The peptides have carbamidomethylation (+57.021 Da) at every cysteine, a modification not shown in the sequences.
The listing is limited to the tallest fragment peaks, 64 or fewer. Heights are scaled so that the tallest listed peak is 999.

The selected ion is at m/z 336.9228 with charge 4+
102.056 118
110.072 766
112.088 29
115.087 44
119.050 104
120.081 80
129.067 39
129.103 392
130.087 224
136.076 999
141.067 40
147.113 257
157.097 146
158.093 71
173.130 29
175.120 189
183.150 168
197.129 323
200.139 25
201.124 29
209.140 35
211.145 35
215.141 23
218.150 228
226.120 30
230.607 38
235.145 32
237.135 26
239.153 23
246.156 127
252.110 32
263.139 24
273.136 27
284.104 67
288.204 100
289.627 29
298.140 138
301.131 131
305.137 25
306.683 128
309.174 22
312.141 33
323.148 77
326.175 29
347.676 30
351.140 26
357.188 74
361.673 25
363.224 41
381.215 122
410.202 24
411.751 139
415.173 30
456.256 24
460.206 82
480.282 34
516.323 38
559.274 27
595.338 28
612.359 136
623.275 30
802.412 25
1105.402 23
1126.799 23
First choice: ELYHNAHVYAK (confidence 0.99)
Modified residues: none; Monoisotopic mass: 1343.6622 Da; Bond coverage: 5 of 10; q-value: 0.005; Protein's organism: Neurospora crassa; Observed mass: 1343.662 Da; Residues the ladder does not order: E1-A6
Identified fragments: 102.056 -> a1; 110.072 -> immonium H; 129.103 -> y1-H2O; 130.087 -> y1-NH3; 136.076 -> immonium Y; 147.113 -> y1; 200.139 -> y2-H2O; 201.124 -> y2-NH3; 209.140 -> internal HV-CO; 215.141 -> a2; 218.150 -> y2; 235.145 -> internal VY-CO; 237.135 -> internal HV; 252.110 -> internal HN; 263.139 -> internal VY; 273.136 -> internal YH-CO; 301.131 -> internal YH; 309.174 -> y5++; 323.148 -> internal HNA; 381.215 -> y3; 415.173 -> internal YHN; 460.206 -> internal HNAH; 480.282 -> y4

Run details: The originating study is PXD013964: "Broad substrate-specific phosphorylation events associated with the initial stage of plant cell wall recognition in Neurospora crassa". In terms of species, the sample is from Neurospora crassa. Sample details: strain: FGSC 2489; genotype: wild type; medium: Vogel's salts, pre-grown on 2% sucrose; treatment: D-xylose; dose: 2 mM; time: 2 minute. Cleavage enzyme: trypsin. The mass spectrometer was Q Exactive.